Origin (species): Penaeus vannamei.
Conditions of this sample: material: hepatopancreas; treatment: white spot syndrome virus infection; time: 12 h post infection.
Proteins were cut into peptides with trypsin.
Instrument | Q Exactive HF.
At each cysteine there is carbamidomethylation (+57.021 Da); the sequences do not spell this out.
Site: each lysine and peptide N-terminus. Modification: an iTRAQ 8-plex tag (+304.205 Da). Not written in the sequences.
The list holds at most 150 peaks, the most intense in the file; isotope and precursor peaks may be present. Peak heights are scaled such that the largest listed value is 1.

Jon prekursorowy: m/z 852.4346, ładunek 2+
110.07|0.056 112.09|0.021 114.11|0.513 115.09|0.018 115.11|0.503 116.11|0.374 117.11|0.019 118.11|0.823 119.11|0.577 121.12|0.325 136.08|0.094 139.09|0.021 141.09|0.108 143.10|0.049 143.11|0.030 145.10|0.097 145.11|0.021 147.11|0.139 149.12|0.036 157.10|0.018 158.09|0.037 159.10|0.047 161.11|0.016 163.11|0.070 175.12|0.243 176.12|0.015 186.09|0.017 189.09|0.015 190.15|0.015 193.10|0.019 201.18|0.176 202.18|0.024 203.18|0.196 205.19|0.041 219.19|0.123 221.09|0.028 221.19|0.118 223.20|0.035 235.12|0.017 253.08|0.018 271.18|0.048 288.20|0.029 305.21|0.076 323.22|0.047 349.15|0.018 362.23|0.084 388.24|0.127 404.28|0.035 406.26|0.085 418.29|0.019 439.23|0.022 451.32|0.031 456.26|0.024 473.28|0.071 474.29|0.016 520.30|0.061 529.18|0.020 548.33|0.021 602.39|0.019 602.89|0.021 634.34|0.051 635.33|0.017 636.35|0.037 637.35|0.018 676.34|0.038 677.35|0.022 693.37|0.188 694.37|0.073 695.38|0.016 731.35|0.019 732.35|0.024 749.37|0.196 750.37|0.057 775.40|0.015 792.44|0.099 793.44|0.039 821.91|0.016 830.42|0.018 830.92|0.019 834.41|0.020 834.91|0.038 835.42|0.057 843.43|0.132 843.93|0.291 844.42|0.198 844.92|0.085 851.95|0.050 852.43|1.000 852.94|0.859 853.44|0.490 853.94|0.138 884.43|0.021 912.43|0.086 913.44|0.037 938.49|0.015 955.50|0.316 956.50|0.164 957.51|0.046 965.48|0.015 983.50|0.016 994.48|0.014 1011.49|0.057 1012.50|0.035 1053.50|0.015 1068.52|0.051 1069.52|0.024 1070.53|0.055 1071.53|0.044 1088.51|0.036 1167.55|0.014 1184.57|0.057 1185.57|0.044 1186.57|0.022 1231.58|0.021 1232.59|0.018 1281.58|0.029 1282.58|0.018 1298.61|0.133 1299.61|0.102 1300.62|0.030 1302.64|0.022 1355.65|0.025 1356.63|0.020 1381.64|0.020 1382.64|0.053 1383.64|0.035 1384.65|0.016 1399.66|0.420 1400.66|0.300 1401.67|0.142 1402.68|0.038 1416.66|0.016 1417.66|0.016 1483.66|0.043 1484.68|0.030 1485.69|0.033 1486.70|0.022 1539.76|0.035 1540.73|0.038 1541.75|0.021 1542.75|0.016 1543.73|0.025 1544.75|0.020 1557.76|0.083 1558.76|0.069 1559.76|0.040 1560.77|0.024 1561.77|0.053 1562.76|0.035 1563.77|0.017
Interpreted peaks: 175.12 y1, 288.20 y2, 473.28 y4, 636.35 y5, 693.37 y6, 792.44 y7, 955.50 y8, 1070.53 y9, 1184.57 y10, 1298.61 y11, 406.26 b1, 520.30 b2, 634.34 b3, 749.37 b4, 912.43 b5, 1011.49 b6, 1068.52 b7, 1231.58 b8, 1416.66 b10, 158.09 y1-NH3, 271.18 y2-NH3, 456.26 y4-NH3, 676.34 y6-NH3, 775.40 y7-NH3, 938.49 y8-NH3, 1053.50 y9-NH3, 1167.55 y10-NH3, 1281.58 y11-NH3, 731.35 b4-H2O, 732.35 b4-NH3, 994.48 b6-NH3, 1399.66 b10-NH3, 983.50 a6, 843.43 precursor-H2O++, 843.93 precursor-NH3++, 852.43 precursor++, 157.10 internal-VG, 186.09 internal-GQ, 193.10 internal-GY-CO, 221.09 internal-GY, 349.15 internal-YGQ, 112.09 imm. R-NH3, 136.08 imm. Y, 114.11 tag reporter, 115.11 tag reporter, 116.11 tag reporter, 117.11 tag reporter, 118.11 tag reporter, 119.11 tag reporter, 121.12 tag reporter, 176.12 y1 iso1, 474.29 y4 iso1, 637.35 y5 iso1, 677.35 y6-NH3 iso1, 694.37 y6 iso1, 695.38 y6 iso2, 750.37 b4 iso1, 793.44 y7 iso1, 844.42 precursor-NH3++ iso1, 844.92 precursor-NH3++ iso2, 852.94 precursor++ iso1, 853.44 precursor++ iso2, 853.94 precursor++ iso3, 913.44 b5 iso1, 956.50 y8 iso1, 957.51 y8 iso2, 1012.50 b6 iso1, 1069.52 b7 iso1, 1071.53 y9 iso1, 1185.57 y10 iso1, 1186.57 y10 iso2, 1232.59 b8 iso1, 1282.58 y11-NH3 iso1, 1299.61 y11 iso1, 1300.62 y11 iso2, 1400.66 b10-NH3 iso1, 1401.67 b10-NH3 iso2, 1402.68 b10-NH3 iso3, 1417.66 b10 iso1
Peptide: TNNDYVGYGQLR
Match probability: 0.99
Modifications: only the fixed ones
Calculated mass: 1702.8582 Da
Error: -2.1 ppm